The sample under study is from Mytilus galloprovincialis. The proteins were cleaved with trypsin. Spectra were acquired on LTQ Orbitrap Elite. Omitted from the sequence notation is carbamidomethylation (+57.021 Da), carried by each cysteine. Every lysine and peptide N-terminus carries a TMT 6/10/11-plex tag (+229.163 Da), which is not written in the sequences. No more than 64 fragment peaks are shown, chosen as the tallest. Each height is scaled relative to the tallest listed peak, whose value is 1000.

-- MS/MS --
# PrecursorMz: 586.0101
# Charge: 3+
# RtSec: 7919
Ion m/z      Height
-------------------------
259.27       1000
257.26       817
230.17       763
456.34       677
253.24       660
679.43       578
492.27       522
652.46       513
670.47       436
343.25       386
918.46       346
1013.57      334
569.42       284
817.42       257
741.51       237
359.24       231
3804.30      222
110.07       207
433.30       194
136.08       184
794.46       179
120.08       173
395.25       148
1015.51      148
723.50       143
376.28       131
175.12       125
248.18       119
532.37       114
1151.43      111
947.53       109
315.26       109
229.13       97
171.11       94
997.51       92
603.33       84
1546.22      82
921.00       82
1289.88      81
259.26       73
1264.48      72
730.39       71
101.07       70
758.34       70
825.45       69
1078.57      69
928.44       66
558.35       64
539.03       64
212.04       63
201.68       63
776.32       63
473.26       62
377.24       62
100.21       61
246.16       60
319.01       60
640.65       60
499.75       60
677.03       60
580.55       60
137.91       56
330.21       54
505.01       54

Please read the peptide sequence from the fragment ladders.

The neutral mass is 1755.008 Da for the 3+ precursor at m/z 586.0101.

The y series is read from the C-terminus and starts from water plus a proton (19.018):
y1 175.12: +156.10 = R
y2 246.16: +71.04 = A
y3 359.24: +113.08 = L/I
y? 730.39: +371.15 = an unresolved gap
y? 817.42: +87.03 = S
y? 918.46: +101.04 = T
y? 1015.51: +97.05 = P
Intact peptide (MH+) less the final y ion: 740.51 = an unresolved gap

From the N-terminus, the b series, with one proton (1.007) as its origin:
b1 343.25: +342.24 = L/I with the terminal +229.16
b2 456.34: +113.09 = L/I
b3 569.42: +113.08 = L/I
b4 670.47: +101.05 = T
b5 741.51: +71.04 = A

Together the steps give LLLTAPTS[371.15]LAR, with each open stretch written as its mass. L stands for leucine or isoleucine, which have the same mass.

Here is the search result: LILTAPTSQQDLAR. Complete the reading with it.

371.15 = QQD (calculated 371.144)
Total: 1755.009 Da calculated, 1755.008 Da from the precursor.

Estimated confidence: 99%
Marked peaks:
101.07 → imm. Q
175.12 → y1+
229.13 → y2-NH3+
230.17 → tag ion
246.16 → y2+
315.26 → a1+
343.25 → b1+
359.24 → y3+
456.34 → b2+
499.75 → y9-NH3++
569.42 → b3+
652.46 → b4-H2O+
670.47 → b4+
723.50 → b5-H2O+
730.39 → y6+
741.51 → b5+
817.42 → y7+
918.46 → y8+
997.51 → y9-H2O+
1015.51 → y9+